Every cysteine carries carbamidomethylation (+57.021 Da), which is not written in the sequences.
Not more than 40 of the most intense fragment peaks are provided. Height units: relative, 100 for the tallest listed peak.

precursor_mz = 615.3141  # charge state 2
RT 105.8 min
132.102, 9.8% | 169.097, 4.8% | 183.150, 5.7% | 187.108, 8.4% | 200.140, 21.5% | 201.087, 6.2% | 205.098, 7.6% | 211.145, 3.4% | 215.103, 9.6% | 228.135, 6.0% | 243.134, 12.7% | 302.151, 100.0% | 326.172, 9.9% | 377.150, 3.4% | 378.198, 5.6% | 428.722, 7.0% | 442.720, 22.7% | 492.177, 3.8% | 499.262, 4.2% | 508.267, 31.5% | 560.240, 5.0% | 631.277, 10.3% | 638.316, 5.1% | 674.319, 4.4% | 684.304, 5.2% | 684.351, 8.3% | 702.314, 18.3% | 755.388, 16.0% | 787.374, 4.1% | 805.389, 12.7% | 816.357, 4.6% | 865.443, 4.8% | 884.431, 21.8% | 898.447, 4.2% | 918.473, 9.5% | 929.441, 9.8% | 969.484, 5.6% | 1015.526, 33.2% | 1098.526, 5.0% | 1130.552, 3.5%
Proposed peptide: VDPLDRAMAEL
Confidence: secure
Theoretical neutral mass: 1228.6122 Da; Matched intensity: 36%; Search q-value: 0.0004; Source protein: Gelsolin (GSN, P06396); Position in protein: 770-780; Species: Homo sapiens; Specificity: one end was not made by the enzyme; Residues the ladder does not order: D5-M8
What each peak is:
y9	1015.526
y9^2	508.267
y2-H2O	243.134
y7	805.389
int. DPL	326.172
y1	132.102
b2	215.103
y8	918.473
a2	187.108
int. PLDRAM	684.351
b9	969.484
b10	1098.526
b8	898.447
y9-H2O^2	499.262
y7-H2O	787.374
y10	1130.552

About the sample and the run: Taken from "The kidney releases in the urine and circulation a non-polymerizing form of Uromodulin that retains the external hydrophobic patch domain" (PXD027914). Sample species: Homo sapiens. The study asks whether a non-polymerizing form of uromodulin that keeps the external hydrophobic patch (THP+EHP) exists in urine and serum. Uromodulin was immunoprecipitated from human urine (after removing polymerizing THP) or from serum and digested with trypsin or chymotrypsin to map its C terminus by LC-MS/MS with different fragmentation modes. The sample: method: Orbitrap Fusion Lumos, chymotrypsin digest, EThcD. Cleaved with chymotrypsin. The fragmentation method was HCD.